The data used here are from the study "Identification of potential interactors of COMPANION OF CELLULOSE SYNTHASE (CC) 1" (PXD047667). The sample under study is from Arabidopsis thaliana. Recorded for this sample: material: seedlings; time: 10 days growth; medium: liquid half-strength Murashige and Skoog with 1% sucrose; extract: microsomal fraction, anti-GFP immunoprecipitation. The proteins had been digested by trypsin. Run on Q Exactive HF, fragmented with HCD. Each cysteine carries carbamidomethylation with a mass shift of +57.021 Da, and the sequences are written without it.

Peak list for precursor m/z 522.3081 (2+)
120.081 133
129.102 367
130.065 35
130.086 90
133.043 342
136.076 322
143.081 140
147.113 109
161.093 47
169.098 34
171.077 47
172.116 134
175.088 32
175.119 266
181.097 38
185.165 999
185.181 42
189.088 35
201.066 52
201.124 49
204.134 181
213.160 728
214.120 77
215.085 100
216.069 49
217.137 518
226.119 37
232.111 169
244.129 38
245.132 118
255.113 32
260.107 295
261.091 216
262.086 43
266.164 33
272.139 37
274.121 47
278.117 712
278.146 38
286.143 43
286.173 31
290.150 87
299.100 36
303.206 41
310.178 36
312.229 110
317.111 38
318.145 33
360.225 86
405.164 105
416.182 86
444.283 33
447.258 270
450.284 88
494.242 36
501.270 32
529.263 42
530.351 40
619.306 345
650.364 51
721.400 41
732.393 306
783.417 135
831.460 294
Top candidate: VIVLGDSGVGK - 0.99
Calculated mass: 1042.6023 Da | Explained intensity: 45% | Cleavages seen: 8 of 10 | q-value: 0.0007 | Observed mass: 1042.602 Da
Annotation: a2 at 185.165, b2 at 213.160, y1-H2O at 129.102, y7 at 619.306, y8 at 732.393, y9 at 831.460, y5 at 447.258, y2 at 204.134, b3 at 312.229, y1 at 147.113, y1-NH3 at 130.086, y4 at 360.225, internal GVG at 214.120, internal LGD at 286.143, y3 at 303.206, internal SGV at 244.129, internal GDSG at 317.111, internal SGV-H2O at 226.119, y3-NH3 at 286.173